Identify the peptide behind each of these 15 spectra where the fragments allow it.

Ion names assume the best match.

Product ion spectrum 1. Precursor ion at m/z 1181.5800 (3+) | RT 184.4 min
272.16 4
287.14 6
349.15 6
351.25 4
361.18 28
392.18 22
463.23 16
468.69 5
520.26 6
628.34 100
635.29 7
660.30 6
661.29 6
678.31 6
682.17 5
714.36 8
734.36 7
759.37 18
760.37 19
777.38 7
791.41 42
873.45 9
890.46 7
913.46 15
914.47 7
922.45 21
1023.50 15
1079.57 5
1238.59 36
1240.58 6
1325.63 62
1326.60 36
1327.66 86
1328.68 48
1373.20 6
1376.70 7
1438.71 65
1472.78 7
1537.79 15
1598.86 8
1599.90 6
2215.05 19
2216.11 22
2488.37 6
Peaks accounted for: 628.34: y6+ | 1438.71: y14+ | 1325.63: y13+ | 791.41: y7+ | 1238.59: y12+ | 361.18: y3+ | 392.18: int(DLY) | 922.45: y8+ | 463.23: int(DLYA) | 1537.79: y15+ | 1023.50: y9+ | 1376.70: b24++ | 349.15: int(YAN)
Leading candidate: (ac)-IMKC(cam)DIDIRKDLYANNVLSGGTTMYPGIADR - 90%
PTMs: acetylation on the N-terminus and carbamidomethylation on C4; Theoretical neutral mass: 3541.7367 Da; Explained intensity: 52%

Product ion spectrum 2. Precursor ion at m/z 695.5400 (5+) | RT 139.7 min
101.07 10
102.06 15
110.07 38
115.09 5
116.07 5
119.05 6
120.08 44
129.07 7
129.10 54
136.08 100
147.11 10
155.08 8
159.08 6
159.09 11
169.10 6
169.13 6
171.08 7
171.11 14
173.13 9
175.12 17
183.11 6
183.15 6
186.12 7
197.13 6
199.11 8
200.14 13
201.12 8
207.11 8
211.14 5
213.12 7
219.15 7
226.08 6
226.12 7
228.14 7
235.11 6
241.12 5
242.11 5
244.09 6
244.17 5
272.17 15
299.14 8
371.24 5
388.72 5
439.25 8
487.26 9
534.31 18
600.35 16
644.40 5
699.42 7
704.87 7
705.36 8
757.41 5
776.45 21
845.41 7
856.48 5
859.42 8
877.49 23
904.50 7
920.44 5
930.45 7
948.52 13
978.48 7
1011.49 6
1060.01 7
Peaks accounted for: 136.08: Imm-Y | 110.07: Imm-H | 877.49: y8+ | 776.45: y7+ | 534.31: y4+ | 175.12: y1+ | 102.06: Imm-E | 272.17: y2+ | 171.11: a2+ | 948.52: y9+ | 101.07: Imm-Q | 173.13: int(IS-CO) | 201.12: int(IS) | 199.11: b2+ | 439.25: y8++ | 228.14: a3+ | 978.48: b18++ | 1060.01: b19++ | 186.12: y3++ | 169.13: int(VP-CO) | 197.13: int(VP) | 244.09: int(NE) | 226.08: int(NE-H2O) | 183.11: int(IS-H2O) | 159.08: int(TG) | 371.24: y3+ | 920.44: b17-NH3++ | 388.72: y7++
Leading candidate: PTGTYHGDSDLQLDRISVYYNEATGGKYVPR selected as M+1 - 65% / PTGTYHGDSDLQLDRISVYYN(deam)EATGGKYVPR - 25%
Organism: Homo sapiens

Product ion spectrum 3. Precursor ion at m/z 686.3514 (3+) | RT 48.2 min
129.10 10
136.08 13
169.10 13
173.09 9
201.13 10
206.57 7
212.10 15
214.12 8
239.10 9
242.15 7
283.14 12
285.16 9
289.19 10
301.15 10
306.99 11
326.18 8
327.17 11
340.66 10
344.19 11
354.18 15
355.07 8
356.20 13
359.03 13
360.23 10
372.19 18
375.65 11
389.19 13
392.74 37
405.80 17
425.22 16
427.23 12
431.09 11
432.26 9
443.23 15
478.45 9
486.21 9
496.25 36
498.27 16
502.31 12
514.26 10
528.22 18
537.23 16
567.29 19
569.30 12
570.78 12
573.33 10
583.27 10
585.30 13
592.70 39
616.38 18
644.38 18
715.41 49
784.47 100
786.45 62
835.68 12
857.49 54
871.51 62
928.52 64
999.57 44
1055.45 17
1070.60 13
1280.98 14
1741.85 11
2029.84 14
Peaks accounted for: no assignments
Leading candidate: (carb)-DKGRERMAAAAAAAAAAAAAAQ - 60% / KEMQELKLNSSNSASPHR selected as M+1 - 5% / anything else - 35%

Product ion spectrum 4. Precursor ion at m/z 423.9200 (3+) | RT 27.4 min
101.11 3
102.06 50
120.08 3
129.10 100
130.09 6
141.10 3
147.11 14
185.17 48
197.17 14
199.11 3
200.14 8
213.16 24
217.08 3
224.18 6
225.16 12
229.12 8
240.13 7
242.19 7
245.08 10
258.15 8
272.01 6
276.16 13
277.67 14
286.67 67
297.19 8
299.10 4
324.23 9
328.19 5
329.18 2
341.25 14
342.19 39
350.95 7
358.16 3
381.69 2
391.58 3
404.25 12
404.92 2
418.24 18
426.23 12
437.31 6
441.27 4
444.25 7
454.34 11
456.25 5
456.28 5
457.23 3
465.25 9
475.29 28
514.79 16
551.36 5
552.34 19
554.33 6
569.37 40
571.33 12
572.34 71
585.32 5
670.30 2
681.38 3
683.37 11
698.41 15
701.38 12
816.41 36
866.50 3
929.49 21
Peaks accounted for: 129.10: y1-H2O+ | 572.34: y5+ | 286.67: y5++ | 102.06: Imm-E | 185.17: int(LV-CO) | 569.37: b5+ | 342.19: y6-H2O++ | 816.41: y7+ | 475.29: y4+ | 213.16: int(LV) | 929.49: y8+ | 552.34: b5-NH3+ | 418.24: p-NH3+++ | 514.79: y9++ | 698.41: b6+ | 341.25: b3+ | 147.11: y1+ | 277.67: y5-H2O++ | 276.16: y2+ | 426.23: int(EPAK) | 404.25: y3+ | 701.38: y6+ | 225.16: b2-NH3+ | 571.33: y10++ | 454.34: b4+ | 683.37: y6-H2O+ | 245.08: int(DE) | 324.23: b3-NH3+ | 465.25: y8++ | 200.14: int(AK) | 258.15: y2-H2O+ | 229.12: int(ID) | 297.19: int(PAK) | 242.19: b2+ | 224.18: b2-H2O+ | 554.33: y5-H2O+ | 130.09: y1-NH3+ | 437.31: b4-NH3+ | 456.25: y8-H2O++ | 551.36: b5-H2O+ | 328.19: int(VID) | 441.27: int(LVID) | 217.08: int(DE-CO) | 457.23: int(VIDE) | 358.16: int(IDE) | 866.50: b8+ | 101.11: a1+ | 681.38: b6-NH3+ | 329.18: int(AKE)
Leading candidate: KLVIDEPAKEK - 99%
PTMs: none; Theoretical neutral mass: 1268.7340 Da; Explained intensity: 92%; Organism: Homo sapiens

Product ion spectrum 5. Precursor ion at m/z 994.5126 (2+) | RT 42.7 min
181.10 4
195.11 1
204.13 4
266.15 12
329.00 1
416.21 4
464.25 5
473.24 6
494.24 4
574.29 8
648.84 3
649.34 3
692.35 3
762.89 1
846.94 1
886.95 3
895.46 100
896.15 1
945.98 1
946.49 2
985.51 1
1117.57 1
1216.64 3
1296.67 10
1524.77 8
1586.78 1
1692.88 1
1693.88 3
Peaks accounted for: 895.46: y19++ | 266.15: int(PPA) | 1296.67: y14+ | 574.29: y6+ | 1524.77: y16+ | 473.24: y5+ | 464.25: b5+ | 494.24: int(PPAPM) | 416.21: y4+ | 181.10: b2-H2O+ | 204.13: y2+ | 649.34: y14++ M+1 | 886.95: y19-NH3++ | 648.84: y14++ | 692.35: b7+ | 946.49: y20++ M+1 | 846.94: y18++ | 762.89: y16++ | 945.98: y20++ | 985.51: p-H2O++ | 1692.88: y18+ | 195.11: int(PP)
Leading candidate: PTPPAPMPGPTTGLVTGPDGK - 90%
PTMs: none; Theoretical neutral mass: 1987.0085 Da; Explained intensity: 94%; Organism: Homo sapiens

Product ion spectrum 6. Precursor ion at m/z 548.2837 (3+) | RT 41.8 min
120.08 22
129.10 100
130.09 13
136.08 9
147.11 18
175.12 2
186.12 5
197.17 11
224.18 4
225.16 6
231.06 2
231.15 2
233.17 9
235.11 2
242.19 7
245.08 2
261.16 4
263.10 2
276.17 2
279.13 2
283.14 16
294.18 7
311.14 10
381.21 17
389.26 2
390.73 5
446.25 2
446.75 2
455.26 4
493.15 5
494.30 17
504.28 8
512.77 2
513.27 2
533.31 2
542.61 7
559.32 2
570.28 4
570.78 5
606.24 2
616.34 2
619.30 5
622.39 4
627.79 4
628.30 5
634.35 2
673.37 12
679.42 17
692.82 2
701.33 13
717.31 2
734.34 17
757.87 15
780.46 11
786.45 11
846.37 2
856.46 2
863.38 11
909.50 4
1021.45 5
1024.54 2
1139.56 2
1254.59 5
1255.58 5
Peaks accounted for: 129.10: y1-H2O+ | 120.08: Imm-F | 147.11: y1+ | 679.42: y6+ | 381.21: y3+ | 734.34: b6+ | 494.30: y4+ | 757.87: y13++ | 701.33: y12++ | 130.09: y1-NH3+ | 863.38: b7+ | 780.46: y7+ | 233.17: int(LF-CO) | 504.28: b4+ | 542.61: p-NH3+++ | 242.19: b2+ | 294.18: y2+ | 225.16: b2-NH3+ | 619.30: b5+ | 390.73: y7++ | 628.30: y11++ M+1 | 186.12: b3-H2O++ | 1021.45: b9+ | 1254.59: y11+ | 493.15: int(FDDD) | 570.78: y10++ M+1 | 455.26: y8++ | 570.28: y10++ | 909.50: y8+ | 224.18: b2-H2O+ | 261.16: int(LF) | 627.79: y11++ | 622.39: y5+ | 1139.56: y10+ | 446.75: y8-H2O++ M+1 | 235.11: int(SF) | 446.25: y8-H2O++ | 263.10: int(FD) | 389.26: b3+ | 692.82: y12-NH3++ | 513.27: y9++ M+1 | 1024.54: y9+ | 512.77: y9++ | 717.31: b6-NH3+ | 231.06: int(DD) | 245.08: int(DE) | 276.17: y2-H2O+
Leading candidate: KLFDDDETGKISFK - 99%
PTMs: none; Theoretical neutral mass: 1641.8250 Da; Explained intensity: 81%; Organism: Homo sapiens

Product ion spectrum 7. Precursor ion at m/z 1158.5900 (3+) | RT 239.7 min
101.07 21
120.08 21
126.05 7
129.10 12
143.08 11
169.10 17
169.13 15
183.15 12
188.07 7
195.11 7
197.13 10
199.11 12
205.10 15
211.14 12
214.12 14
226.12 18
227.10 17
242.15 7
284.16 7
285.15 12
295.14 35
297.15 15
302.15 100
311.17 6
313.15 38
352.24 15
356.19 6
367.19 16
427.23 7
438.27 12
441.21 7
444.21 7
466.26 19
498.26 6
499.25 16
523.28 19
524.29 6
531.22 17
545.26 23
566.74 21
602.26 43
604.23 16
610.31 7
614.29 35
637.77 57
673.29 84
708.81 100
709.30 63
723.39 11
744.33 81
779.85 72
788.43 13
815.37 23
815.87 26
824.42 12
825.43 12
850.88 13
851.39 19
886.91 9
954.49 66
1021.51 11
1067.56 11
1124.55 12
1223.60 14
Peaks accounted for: 295.14: y5-NH3++ | 101.07: Imm-Q | 120.08: Imm-F | 129.10: y1-H2O+ | 143.08: b2+ | 723.39: b14++
Leading candidate: AASGLGYPPFQSLRGVSGVAAAAAAAAAAAVAAAEQMK selected as M+1 - 30% / AASGLGYPPFQSLRGVSGVAAAAAAAAAAAVAAAEQ(deam)MK - 15% / AASGLGYPPFQ(deam)SLRGVSGVAAAAAAAAAAAVAAAEQMK - 10% / LPMSIIIVGVGPAEFDAMVELDGDDVRVSSRGK selected as M+1 - 10% / anything else - 35%

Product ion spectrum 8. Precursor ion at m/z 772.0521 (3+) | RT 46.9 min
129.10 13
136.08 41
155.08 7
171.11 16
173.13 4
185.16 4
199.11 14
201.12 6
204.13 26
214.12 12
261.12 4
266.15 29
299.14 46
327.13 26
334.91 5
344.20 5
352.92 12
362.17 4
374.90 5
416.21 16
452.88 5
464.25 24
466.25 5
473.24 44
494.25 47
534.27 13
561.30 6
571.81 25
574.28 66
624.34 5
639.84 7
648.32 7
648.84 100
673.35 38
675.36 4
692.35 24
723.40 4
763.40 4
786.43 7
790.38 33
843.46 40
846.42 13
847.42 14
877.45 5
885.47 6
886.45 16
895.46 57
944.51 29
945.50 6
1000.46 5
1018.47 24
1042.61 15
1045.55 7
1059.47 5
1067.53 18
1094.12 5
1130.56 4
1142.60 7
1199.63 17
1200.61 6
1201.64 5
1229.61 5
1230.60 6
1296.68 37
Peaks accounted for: 648.84: y14++ | 574.28: y6+ | 895.46: y19++ | 494.25: int(PPAPM) | 299.14: a2+ | 473.24: y5+ | 136.08: Imm-Y | 843.46: y9+ | 673.35: y7+ | 1296.68: y14+ | 790.38: b7+ | 266.15: int(PPA) | 944.51: y10+ | 327.13: b2+ | 204.13: y2+ | 571.81: y12++ | 464.25: int(PTPPA) | 1018.47: b9+ | 1067.53: y22-NH3++ | 1199.63: y13+ | 171.11: int(GL) | 416.21: y4+ | 886.45: y19-H2O++ | 199.11: int(PT) | 129.10: y1-H2O+ | 155.08: int(PG) | 1142.60: y12+ | 639.84: y14-H2O++ | 786.43: y8+ | 1045.55: y11+ | 561.30: int(PTPPAP) | 201.12: int(VT) | 1000.46: b9-H2O+ | 362.17: int(YPT) | 261.12: int(YP) | 173.13: int(VT-CO)
Leading candidate: YYPTPPAPMPGPTTGLVTGPDGK - 99%
PTMs: none; Theoretical neutral mass: 2313.1351 Da; Explained intensity: 81%; Organism: Homo sapiens

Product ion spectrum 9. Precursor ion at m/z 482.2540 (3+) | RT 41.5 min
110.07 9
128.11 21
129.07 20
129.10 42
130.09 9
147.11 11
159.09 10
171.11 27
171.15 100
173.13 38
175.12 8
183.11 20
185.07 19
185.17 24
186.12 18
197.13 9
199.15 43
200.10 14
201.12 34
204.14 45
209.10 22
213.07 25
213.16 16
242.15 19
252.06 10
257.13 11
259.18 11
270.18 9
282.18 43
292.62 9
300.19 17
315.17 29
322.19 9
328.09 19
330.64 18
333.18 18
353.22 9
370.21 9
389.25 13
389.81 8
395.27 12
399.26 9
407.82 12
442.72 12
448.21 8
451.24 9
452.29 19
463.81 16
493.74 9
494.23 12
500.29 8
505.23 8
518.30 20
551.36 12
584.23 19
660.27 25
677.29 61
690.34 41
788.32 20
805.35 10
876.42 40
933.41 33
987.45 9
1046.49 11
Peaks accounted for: 171.15: a2+ | 204.14: y2+ | 199.15: b2+ | 129.10: y1-H2O+ | 690.34: y7+ | 876.42: y8+ | 315.17: int(EGK) | 518.30: y5+ | 242.15: int(LGA) | 186.12: y2-H2O+ | 389.25: y4+ | 494.23: y9-H2O++ | 147.11: y1+ | 159.09: Imm-W | 270.18: int(VLG) | 130.09: y1-NH3+ | 987.45: y9-H2O+ | 500.29: y5-H2O+
Leading candidate: VVLGAQ(deam)WGDEGKGK - 98%
PTMs: deamidation on Q6; Theoretical neutral mass: 1443.7358 Da; Explained intensity: 37%

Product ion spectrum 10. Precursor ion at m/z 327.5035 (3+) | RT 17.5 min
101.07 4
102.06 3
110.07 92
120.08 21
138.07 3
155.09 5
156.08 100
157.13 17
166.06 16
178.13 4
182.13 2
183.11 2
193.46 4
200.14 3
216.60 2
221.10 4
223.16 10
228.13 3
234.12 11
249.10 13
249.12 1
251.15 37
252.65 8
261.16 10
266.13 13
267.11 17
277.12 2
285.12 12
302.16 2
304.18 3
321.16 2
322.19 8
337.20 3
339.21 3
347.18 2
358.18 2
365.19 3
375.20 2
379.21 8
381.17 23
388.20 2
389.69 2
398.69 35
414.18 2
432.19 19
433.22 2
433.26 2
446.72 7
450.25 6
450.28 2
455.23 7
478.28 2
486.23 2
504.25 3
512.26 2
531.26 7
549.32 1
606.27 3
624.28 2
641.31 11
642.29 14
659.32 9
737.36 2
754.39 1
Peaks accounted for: 156.08: y1+ | 110.07: Imm-H | 251.15: int(LH) | 398.69: y6++ | 120.08: Imm-F | 432.19: y3+ | 267.11: y2-H2O+ | 157.13: a2+ | 642.29: y5-NH3+ | 266.13: int(HQ) | 285.12: y2+ | 641.31: y5-H2O+ | 223.16: int(LH-CO) | 659.32: y5+ | 379.21: int(LHQ) | 322.19: b3+ | 531.26: y4+ | 455.23: y7++ | 446.72: y7-NH3++ | 450.25: b4+ | 101.07: Imm-Q | 304.18: b3-H2O+ | 102.06: Imm-E | 365.19: int(HQV) | 228.13: int(QV) | 200.14: int(QV-CO) | 504.25: int(QVFE) | 138.07: y1-H2O+ | 512.26: int(HQVF) | 389.69: y6-H2O++ | 321.16: y5-H2O++ | 216.60: y3++ | 478.28: int(LHQV) | 277.12: int(FE) | 414.18: y3-H2O+ | 433.22: b4-NH3+ | 375.20: int(QVF) | 549.32: b5+ | 249.12: int(FE-CO)
Leading candidate: ALHQVFEH - 99%
PTMs: none; Theoretical neutral mass: 979.4876 Da; Explained intensity: 79%; Organism: Homo sapiens

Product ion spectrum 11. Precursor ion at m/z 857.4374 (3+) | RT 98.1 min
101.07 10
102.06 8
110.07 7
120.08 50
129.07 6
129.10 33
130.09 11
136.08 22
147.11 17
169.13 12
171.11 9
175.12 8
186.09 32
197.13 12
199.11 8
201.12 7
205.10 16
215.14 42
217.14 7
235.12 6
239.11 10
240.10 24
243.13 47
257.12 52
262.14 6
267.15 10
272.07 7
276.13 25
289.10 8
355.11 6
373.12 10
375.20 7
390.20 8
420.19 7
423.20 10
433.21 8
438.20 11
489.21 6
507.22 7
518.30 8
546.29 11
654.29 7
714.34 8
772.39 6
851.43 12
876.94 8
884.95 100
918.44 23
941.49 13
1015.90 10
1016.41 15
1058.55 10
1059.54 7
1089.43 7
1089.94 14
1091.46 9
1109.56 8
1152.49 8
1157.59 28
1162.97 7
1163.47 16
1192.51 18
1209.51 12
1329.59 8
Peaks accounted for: 884.95: y15++ | 257.12: b3+ | 120.08: Imm-F | 186.09: b2+ | 1157.59: y20++ | 276.13: y2-H2O+ | 240.10: b3-NH3+ | 918.44: y7+ | 941.49: y16++ | 851.43: p-H2O+++ | 438.20: b5-NH3+ | 546.29: int(PTSFL) | 239.11: b3-H2O+ | 1058.55: y18++ | 101.07: a1+ | 433.21: int(PTSF) | 102.06: Imm-E | 129.07: y1-H2O+
Leading candidate: QGAPTSFLPPEASQLKPDRQQFQ - 90%
PTMs: none; Theoretical neutral mass: 2569.2925 Da; Explained intensity: 45%; Organism: Homo sapiens

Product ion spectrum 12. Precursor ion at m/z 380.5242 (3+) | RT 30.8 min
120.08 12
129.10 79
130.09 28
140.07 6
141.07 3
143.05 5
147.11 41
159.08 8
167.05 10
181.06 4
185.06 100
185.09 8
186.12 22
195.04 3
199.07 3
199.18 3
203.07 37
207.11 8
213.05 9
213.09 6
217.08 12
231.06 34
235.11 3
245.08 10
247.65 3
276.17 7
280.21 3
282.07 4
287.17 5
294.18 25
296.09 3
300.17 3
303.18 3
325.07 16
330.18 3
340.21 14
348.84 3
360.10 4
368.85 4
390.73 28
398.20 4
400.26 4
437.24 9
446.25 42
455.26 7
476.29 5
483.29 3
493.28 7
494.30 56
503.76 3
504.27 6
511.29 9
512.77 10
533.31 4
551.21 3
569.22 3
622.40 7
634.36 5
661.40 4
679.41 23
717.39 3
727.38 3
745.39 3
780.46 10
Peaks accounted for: 129.10: y1-H2O+ | 494.30: y4+ | 446.25: y8-H2O++ | 147.11: y1+ | 203.07: a2+ | 231.06: b2+ | 390.73: y7++ | 130.09: y1-NH3+ | 294.18: y2+ | 679.41: y6+ | 186.12: int(GK) | 340.21: y6++ | 120.08: Imm-F | 217.08: int(DE-CO) | 780.46: y7+ | 245.08: int(DE) | 512.77: y9++ | 213.05: b2-H2O+ | 207.11: int(SF-CO) | 159.08: int(TG) | 455.26: y8++ | 276.17: y2-H2O+ | 622.40: y5+ | 287.17: int(TGK) | 476.29: y4-H2O+ | 400.26: int(TGKI) | 360.10: b3+ | 661.40: y6-H2O+ | 503.76: y9-H2O++ | 141.07: int(TG-H2O) | 235.11: int(SF) | 247.65: y4++
Leading candidate: DDETGKISFK - 99%
PTMs: none; Theoretical neutral mass: 1138.5506 Da; Explained intensity: 69%

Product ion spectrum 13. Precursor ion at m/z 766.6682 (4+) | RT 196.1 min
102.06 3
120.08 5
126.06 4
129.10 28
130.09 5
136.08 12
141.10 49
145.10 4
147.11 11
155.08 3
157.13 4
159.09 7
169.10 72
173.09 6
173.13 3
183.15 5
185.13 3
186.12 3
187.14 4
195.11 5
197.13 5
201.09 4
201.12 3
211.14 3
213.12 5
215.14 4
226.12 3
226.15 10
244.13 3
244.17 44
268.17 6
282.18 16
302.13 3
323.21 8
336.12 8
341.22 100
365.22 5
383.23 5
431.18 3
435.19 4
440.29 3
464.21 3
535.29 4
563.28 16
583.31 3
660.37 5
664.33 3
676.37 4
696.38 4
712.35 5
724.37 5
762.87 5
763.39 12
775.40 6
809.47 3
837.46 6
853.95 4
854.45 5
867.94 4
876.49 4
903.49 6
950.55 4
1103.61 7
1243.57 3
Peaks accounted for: 341.22: y3+ | 169.10: b2+ | 141.10: a2+ | 244.17: y2+ | 129.10: y1-H2O+ | 282.18: b3+ | 136.08: Imm-Y | 147.11: y1+ | 226.15: y2-H2O+ | 323.21: y3-H2O+ | 336.12: int(DGY) | 159.09: Imm-W | 1103.61: y10+ | 173.09: int(TA) | 268.17: int(GPL) | 775.40: y7+ | 903.49: y8+ | 762.87: b15++ | 365.22: b4-H2O+ | 660.37: y6+ | 197.13: int(VP) | 712.35: b7+ | 130.09: y1-NH3+ | 383.23: b4+ | 195.11: int(PP) | 183.15: int(PL-CO) | 435.19: int(DGYV) | 201.09: int(AE) | 215.14: int(LT) | 867.94: b17++ | 145.10: int(TA-CO) | 187.14: int(LT-CO) | 696.38: y26++++ | 157.13: int(AL-CO) | 201.12: int(IS) | 244.13: int(KD) | 440.29: y4+ | 464.21: int(KDGY) | 302.13: int(TAE) | 173.13: int(IS-CO) | 431.18: int(TAEE) | 185.13: int(AL) | 211.14: int(PL) | 583.31: b6+ | 155.08: int(GP) | 102.06: Imm-E | 226.12: int(AGP)
Leading candidate: PALTAEEWLGGRDAGPLLISLKDGYVPPK - 99%
PTMs: none; Theoretical neutral mass: 3062.6441 Da; Explained intensity: 85%; Organism: Homo sapiens

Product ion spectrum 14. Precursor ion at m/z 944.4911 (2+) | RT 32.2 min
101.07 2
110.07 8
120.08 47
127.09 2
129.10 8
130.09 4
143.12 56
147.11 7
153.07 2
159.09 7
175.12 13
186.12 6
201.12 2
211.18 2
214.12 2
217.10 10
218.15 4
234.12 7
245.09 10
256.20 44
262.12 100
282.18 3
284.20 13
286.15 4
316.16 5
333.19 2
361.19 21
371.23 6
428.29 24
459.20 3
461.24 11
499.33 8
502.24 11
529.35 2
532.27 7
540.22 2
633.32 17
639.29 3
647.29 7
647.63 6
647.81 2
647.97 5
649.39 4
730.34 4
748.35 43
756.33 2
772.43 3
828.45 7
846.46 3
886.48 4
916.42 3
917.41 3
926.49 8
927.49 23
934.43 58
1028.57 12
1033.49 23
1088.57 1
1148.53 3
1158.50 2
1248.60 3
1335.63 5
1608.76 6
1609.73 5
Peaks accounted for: 934.43: y8+ | 120.08: Imm-F | 748.35: y7+ | 1033.49: y9+ | 361.19: int(FNV) | 633.32: y6+ | 461.24: y4+ | 129.10: y1-H2O+ | 147.11: y1+ | 159.09: Imm-W | 532.27: y5+ | 130.09: y1-NH3+ | 730.34: y7-H2O+ | 639.29: y11-NH3++ | 917.41: y8-H2O+ M+1 | 459.20: y8-NH3++ | 916.42: y8-H2O+ | 647.81: y11++ | 101.07: Imm-Q
Leading candidate: (ac)-RGPIKFNVWDTAGQEK - 99%
PTMs: acetylation on the N-terminus; Theoretical neutral mass: 1886.9639 Da; Explained intensity: 38%; Organism: Homo sapiens

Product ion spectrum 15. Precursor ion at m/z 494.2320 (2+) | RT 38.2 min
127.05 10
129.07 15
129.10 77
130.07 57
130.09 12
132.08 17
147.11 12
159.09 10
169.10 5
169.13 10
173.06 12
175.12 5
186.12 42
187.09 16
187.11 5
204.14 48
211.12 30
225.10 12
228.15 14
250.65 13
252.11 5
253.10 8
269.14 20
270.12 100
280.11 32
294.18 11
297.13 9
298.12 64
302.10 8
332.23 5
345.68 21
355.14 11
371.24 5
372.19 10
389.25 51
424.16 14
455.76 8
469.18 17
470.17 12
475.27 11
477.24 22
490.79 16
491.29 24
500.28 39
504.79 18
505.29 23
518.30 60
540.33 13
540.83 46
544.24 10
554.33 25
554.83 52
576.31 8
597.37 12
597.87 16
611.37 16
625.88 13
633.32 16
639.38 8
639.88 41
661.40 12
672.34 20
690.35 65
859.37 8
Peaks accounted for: 270.12: a2+ | 129.10: y1-H2O+ | 690.35: y7+ | 298.12: b2+ | 518.30: y5+ | 389.25: y4+ | 204.14: y2+ | 186.12: y2-H2O+ | 500.28: y5-H2O+ | 280.11: b2-H2O+ | 345.68: y7++ | 672.34: y7-H2O+ | 633.32: y6+ | 250.65: y5-H2O++ | 147.11: y1+ | 173.06: int(GD) | 470.17: b4+ | 130.09: y1-NH3+ | 355.14: b3+ | 372.19: int(EGKG) | 159.09: Imm-W | 302.10: int(GDE) | 332.23: y3+ | 187.11: y2-NH3+ | 371.24: y4-H2O+
Leading candidate: (pyro)-QWGDEGKGK - 99%
PTMs: cyclisation to pyroglutamate on the N-terminus; Theoretical neutral mass: 986.4458 Da; Explained intensity: 53%

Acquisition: Sample source (organism): Homo sapiens. Tandem mass spectra were obtained by HCD.